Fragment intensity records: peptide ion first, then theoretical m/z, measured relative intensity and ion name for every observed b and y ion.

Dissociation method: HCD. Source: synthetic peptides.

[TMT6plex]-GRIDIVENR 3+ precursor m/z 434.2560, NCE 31
peak 883.56 I=2 (b6);
peak 858.47 I=6 (y7);
peak 784.49 I=1 (b5);
peak 745.38 I=10 (y6);
peak 671.40 I=2 (b4);
peak 630.36 I=50 (y5);
peak 563.82 I=14 (b8(2+));
peak 517.27 I=30 (y4);
peak 506.80 I=31 (b7(2+));
peak 443.29 I=2 (b2);
peak 442.28 I=15 (b6(2+));
peak 418.20 I=18 (y3);
peak 392.75 I=15 (b5(2+));
peak 336.21 I=100 (b4(2+));
peak 289.16 I=29 (y2);
peak 259.14 I=1 (y4(2+));
peak 222.15 I=11 (b2(2+));
peak 175.12 I=14 (y1)

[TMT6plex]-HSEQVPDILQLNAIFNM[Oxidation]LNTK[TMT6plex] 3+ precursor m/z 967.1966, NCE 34
peak 1523.85 I=3 (y11);
peak 1489.82 I=2 (b11);
peak 1410.76 I=5 (y10);
peak 1376.74 I=11 (b10);
peak 1296.72 I=4 (y9);
peak 1248.68 I=23 (b9);
peak 1225.68 I=9 (y8);
peak 1135.59 I=22 (b8);
peak 1112.60 I=32 (y7);
peak 1098.57 I=2 (b17(2+));
peak 1022.51 I=20 (b7);
peak 965.53 I=19 (y6);
peak 851.49 I=9 (y5);
peak 837.95 I=50 (b13(2+));
peak 810.43 I=100 (b5);
peak 802.44 I=16 (b12(2+));
peak 745.41 I=20 (b11(2+));
peak 711.36 I=24 (b4);
peak 704.45 I=26 (y4);
peak 688.87 I=36 (b10(2+));
peak 624.84 I=24 (b9(2+));
peak 591.37 I=37 (y3);
peak 583.30 I=7 (b3);
peak 568.30 I=58 (b8(2+));
peak 511.76 I=48 (b7(2+));
peak 477.32 I=22 (y2);
peak 454.26 I=5 (b2);
peak 405.72 I=17 (b5(2+));
peak 376.28 I=26 (y1);
peak 367.23 I=8 (b1);
peak 356.18 I=16 (b4(2+))

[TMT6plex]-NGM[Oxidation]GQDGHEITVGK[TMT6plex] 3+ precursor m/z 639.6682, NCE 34
peak 905.40 I=12 (b7);
peak 875.54 I=21 (y6);
peak 848.38 I=8 (b6);
peak 746.50 I=44 (y5);
peak 742.85 I=2 (b12(2+));
peak 733.35 I=3 (b5);
peak 693.32 I=8 (b11(2+));
peak 642.80 I=22 (b10(2+));
peak 633.41 I=95 (y4);
peak 605.29 I=2 (b4);
peak 592.83 I=2 (y9(2+));
peak 586.25 I=100 (b9(2+));
peak 548.27 I=3 (b3);
peak 535.31 I=5 (y8(2+));
peak 532.37 I=46 (y3);
peak 521.73 I=56 (b8(2+));
peak 506.80 I=8 (y7(2+));
peak 433.30 I=71 (y2);
peak 401.23 I=2 (b2);
peak 376.28 I=12 (y1);
peak 344.21 I=3 (b1)

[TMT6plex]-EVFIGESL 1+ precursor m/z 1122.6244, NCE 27
peak 991.53 I=34 (b7);
peak 904.50 I=68 (b6);
peak 775.46 I=26 (b5);
peak 764.42 I=3 (y7);
peak 718.43 I=100 (b4);
peak 665.35 I=3 (y6);
peak 605.35 I=89 (b3);
peak 518.28 I=3 (y5);
peak 458.28 I=55 (b2);
peak 359.21 I=28 (b1)

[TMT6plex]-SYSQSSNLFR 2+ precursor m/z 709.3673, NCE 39
peak 1101.53 I=27 (y9);
peak 1096.55 I=22 (b8);
peak 983.46 I=67 (b7);
peak 938.47 I=33 (y8);
peak 869.42 I=28 (b6);
peak 782.39 I=23 (b5);
peak 723.38 I=20 (y6);
peak 695.36 I=39 (b4);
peak 636.35 I=9 (y5);
peak 567.30 I=28 (b3);
peak 480.27 I=33 (b2);
peak 435.27 I=10 (y3);
peak 322.19 I=16 (y2);
peak 317.20 I=52 (b1);
peak 175.12 I=100 (y1)

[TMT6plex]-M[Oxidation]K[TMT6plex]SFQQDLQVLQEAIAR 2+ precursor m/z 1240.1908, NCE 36
peak 1745.92 I=10 (y15);
peak 1658.89 I=9 (y14);
peak 1511.82 I=9 (y13);
peak 1383.76 I=15 (y12);
peak 1339.71 I=9 (b7);
peak 1255.70 I=16 (y11);
peak 1140.67 I=100 (y10);
peak 1096.62 I=4 (b5);
peak 1052.09 I=29 (y16(2+));
peak 1027.59 I=14 (y9);
peak 1025.56 I=4 (b13(2+));
peak 899.53 I=10 (y8);
peak 897.01 I=7 (b11(2+));
peak 840.46 I=14 (b10(2+));
peak 800.46 I=21 (y7);
peak 790.93 I=11 (b9(2+));
peak 726.90 I=4 (b8(2+));
peak 687.38 I=13 (y6);
peak 559.32 I=10 (y5);
peak 430.28 I=36 (y4);
peak 359.24 I=5 (y3);
peak 246.16 I=11 (y2);
peak 175.12 I=32 (y1)